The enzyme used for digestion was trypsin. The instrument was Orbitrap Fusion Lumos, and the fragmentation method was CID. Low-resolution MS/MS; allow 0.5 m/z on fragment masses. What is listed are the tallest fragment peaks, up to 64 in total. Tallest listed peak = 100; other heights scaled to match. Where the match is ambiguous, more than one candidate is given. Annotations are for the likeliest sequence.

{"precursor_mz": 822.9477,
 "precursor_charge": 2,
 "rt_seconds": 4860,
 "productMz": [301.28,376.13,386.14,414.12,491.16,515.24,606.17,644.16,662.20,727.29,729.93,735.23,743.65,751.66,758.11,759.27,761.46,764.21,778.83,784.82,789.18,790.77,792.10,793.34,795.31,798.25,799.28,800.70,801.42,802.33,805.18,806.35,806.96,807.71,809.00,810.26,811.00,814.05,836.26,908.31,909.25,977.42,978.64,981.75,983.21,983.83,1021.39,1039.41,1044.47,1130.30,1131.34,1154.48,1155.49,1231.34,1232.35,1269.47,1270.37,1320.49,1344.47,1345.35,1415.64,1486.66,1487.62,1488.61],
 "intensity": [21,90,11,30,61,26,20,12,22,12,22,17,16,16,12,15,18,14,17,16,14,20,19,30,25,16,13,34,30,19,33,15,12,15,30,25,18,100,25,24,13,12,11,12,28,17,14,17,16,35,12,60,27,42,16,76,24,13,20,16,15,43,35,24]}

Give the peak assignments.
y1 (376.13), a2 (386.14), b2 (414.12), y2 (491.16), b3 (515.24), y3 (606.17), b4-H2O (644.16), b4 (662.20), y4 (735.23), precursor-H2O^2 (814.05), y5 (836.26), y6 (983.21), b7-H2O (1021.39), b7 (1039.41), y7 (1130.30), y7+i (1131.34), b8 (1154.48), b8+i (1155.49), y8 (1231.34), y8+i (1232.35), b9 (1269.47), b9+i (1270.37), y9 (1344.47), y9+i (1345.35)

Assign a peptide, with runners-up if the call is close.
(tmt)-AITFFTEDDK(tmt) (confidence 99%)

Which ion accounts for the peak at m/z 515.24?
The ion b3 accounts for m/z 515.24: the first 3 residues (AIT), charge 1+.

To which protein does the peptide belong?
Probable ATP-dependent RNA helicase DDX52 (DDX52, Q9Y2R4), residues 512 to 521.

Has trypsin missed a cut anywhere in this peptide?
None present.